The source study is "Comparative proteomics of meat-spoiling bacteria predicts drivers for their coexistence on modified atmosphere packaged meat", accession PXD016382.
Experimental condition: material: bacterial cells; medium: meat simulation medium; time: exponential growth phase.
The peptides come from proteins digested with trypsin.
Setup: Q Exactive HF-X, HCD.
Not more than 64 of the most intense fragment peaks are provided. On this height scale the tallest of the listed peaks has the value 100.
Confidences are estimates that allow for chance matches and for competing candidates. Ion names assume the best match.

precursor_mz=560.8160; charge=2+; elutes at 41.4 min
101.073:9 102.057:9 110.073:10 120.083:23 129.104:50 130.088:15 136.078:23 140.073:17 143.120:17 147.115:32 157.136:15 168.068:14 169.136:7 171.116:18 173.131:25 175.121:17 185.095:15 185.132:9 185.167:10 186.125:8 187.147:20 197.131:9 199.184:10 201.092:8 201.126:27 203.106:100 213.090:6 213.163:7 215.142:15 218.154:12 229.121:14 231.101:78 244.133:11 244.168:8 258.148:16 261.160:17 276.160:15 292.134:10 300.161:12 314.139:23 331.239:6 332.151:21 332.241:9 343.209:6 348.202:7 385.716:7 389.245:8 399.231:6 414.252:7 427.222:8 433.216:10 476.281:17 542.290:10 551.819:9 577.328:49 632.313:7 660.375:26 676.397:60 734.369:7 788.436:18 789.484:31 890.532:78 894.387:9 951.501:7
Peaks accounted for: 102.057 [imm E], 129.104 [y1-H2O], 130.088 [y1-NH3], 147.115 [y1], 173.131 [int(VT-CO)], 185.167 [int(LV-CO)], 187.147 [int(TL-CO)], 197.131 [int(TL-H2O)], 201.126 [int(VT)], 203.106 [a2], 213.090 [b2-H2O], 213.163 [int(LV)], 215.142 [int(TL)], 231.101 [b2], 258.148 [y2-H2O], 276.160 [y2], 314.139 [b3-H2O], 332.151 [b3], 389.245 [y3], 427.222 [b4-H2O], 476.281 [y4], 577.328 [y5], 676.397 [y6], 789.484 [y7], 890.532 [y8]
Suggested sequence: TETLVTSIEK 99%
Calculated monoisotopic mass: 1119.6023 Da | Share of listed intensity explained: 62% | Cleavages seen: 8 of 9 | Source protein: Alpha-ketoacid dehydrogenase subunit beta (pdhB, A0A1D2LSI4) | Location: 244-253